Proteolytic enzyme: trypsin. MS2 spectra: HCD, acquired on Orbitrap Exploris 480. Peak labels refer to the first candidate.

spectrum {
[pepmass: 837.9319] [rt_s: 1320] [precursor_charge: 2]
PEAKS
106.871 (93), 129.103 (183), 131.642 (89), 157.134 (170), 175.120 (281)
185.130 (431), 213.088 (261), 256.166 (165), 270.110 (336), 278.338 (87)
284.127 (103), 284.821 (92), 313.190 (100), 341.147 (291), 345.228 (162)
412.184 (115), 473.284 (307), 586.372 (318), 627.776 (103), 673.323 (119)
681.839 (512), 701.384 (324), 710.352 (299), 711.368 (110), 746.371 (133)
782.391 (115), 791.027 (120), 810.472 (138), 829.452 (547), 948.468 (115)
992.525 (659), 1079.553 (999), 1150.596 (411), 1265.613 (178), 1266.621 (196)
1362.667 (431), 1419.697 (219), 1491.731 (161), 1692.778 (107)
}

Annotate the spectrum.
y1 +R at 175.12, y3 +AV at 345.23, y4 +Q at 473.28, y5 +I at 586.37, y7 +QD at 829.45, y8 +Y at 992.53, y9 +S at 1079.55, y10 +A at 1150.60, y11 +D at 1265.61, y12 +P at 1362.67, y12++ at 681.84, y13 +G at 1419.70, y13++ at 710.35, b2 +LA at 185.13, b3 +A at 256.17, b4 +G at 313.19, y12-NH3++ at 673.32, a2 at 157.13, int(PD) at 213.09, int(GPD) at 270.11, int(PDA) at 284.13, int(AGPD) at 341.15, y11 isotope at 1266.62

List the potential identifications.
LAAGPDASYQDIQAVR (99%)